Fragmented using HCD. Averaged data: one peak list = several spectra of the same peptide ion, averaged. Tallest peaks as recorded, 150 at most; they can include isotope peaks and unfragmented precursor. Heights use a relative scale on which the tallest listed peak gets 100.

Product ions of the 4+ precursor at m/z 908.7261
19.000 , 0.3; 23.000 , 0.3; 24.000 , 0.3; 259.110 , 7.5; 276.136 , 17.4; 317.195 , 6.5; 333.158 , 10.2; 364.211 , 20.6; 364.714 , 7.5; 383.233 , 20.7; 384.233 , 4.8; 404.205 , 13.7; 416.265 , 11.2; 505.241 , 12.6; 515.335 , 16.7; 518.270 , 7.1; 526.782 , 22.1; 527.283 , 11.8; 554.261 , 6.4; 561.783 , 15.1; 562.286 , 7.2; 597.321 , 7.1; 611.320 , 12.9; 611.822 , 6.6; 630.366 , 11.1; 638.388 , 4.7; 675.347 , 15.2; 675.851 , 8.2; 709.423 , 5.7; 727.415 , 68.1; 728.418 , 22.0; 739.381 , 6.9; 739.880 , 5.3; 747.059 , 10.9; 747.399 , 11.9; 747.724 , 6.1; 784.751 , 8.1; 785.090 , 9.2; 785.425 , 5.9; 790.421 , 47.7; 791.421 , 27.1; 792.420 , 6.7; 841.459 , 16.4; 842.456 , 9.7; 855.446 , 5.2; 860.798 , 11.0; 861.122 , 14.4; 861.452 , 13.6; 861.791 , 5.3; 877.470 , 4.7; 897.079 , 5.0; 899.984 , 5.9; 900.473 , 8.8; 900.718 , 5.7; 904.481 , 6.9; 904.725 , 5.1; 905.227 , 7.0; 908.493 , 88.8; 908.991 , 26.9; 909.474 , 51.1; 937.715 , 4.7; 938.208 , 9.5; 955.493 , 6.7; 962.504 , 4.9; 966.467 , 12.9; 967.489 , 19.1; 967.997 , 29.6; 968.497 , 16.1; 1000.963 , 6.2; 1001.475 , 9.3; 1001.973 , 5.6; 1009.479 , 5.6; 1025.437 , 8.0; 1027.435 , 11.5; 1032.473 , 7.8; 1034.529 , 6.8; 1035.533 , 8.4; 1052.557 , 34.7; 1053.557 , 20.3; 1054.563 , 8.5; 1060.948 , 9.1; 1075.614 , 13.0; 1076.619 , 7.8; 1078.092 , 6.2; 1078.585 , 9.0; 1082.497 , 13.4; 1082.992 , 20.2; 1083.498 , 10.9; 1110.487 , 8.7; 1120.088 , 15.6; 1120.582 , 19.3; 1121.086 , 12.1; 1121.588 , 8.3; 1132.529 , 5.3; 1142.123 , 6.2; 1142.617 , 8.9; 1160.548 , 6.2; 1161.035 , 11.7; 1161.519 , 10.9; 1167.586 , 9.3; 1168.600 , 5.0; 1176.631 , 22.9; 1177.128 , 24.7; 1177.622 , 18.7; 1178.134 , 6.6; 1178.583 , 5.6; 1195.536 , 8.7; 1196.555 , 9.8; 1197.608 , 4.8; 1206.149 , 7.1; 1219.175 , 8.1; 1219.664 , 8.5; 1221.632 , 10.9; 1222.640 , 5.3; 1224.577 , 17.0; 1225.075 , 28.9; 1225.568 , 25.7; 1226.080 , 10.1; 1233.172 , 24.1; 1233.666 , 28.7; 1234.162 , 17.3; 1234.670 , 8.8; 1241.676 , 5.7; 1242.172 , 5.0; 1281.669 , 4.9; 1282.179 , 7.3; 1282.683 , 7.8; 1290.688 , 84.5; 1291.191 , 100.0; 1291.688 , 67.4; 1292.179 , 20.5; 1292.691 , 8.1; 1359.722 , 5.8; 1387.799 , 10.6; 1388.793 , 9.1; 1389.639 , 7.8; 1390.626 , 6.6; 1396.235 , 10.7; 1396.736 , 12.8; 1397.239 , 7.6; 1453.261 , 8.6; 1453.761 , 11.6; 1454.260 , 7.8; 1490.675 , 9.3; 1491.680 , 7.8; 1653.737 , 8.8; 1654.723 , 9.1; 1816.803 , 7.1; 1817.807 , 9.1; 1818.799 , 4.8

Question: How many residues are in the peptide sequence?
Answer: It contains 32 residues.

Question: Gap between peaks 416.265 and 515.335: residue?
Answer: The gap equals 99.070 and corresponds to valine (V), which has a residue mass of 99.068.

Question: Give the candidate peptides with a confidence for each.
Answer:
1. LGEATHREDLVQQSLYRLELIDPNNPDVVAAR | 99%

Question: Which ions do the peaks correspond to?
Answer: 317.20 [y3], 364.21 [y7++], 364.71 [y7++ iso1], 416.27 [y4], 505.24 [b9++], 515.34 [y5], 518.27 [y10-NH3++], 526.78 [y10++], 527.28 [y10++ iso1], 561.78 [b10++], 562.29 [b10++ iso1], 611.32 [b11++], 611.82 [b11++ iso1], 630.37 [y6], 675.35 [b12++], 675.85 [b12++ iso1], 727.42 [y7], 728.42 [y7 iso1], 739.38 [b13++], 739.88 [b13++ iso1], 747.06 [b19+++], 747.40 [b19+++ iso1], 747.72 [b19+++ iso2], 784.75 [b20+++], 785.09 [b20+++ iso1], 785.43 [b20+++ iso2], 841.46 [y8], 842.46 [y8 iso1], 860.80 [b22+++], 861.12 [b22+++ iso1], 861.45 [b22+++ iso2], 861.79 [b22+++ iso3], 904.48 [parent-NH3++++], 904.73 [parent-NH3++++ iso1], 955.49 [y9], 1009.48 [b9], 1035.53 [y10-NH3], 1052.56 [y10], 1053.56 [y10 iso1], 1054.56 [y10 iso2], 1078.09 [y19++], 1078.59 [y19++ iso1], 1120.09 [b19++], 1120.58 [b19++ iso1], 1121.09 [b19++ iso2], 1121.59 [b19++ iso3], 1142.12 [y20++], 1142.62 [y20++ iso1], 1167.59 [y11], 1168.60 [y11 iso1], 1176.63 [b20++], 1177.13 [b20++ iso1], 1177.62 [b20++ iso2], 1178.13 [b20++ iso3], 1206.15 [y21++], 1221.63 [b11], 1222.64 [b11 iso1], 1233.17 [b21++], 1233.67 [b21++ iso1], 1234.16 [b21++ iso2], 1234.67 [b21++ iso3], 1281.67 [b22-H2O++], 1282.18 [b22-H2O++ iso1], 1282.68 [b22-H2O++ iso2], 1290.69 [b22++], 1291.19 [b22++ iso1], 1291.69 [b22++ iso2], 1292.18 [b22++ iso3], 1396.24 [b24++], 1396.74 [b24++ iso1], 1397.24 [b24++ iso2], 1453.26 [b25++], 1453.76 [b25++ iso1], 1454.26 [b25++ iso2]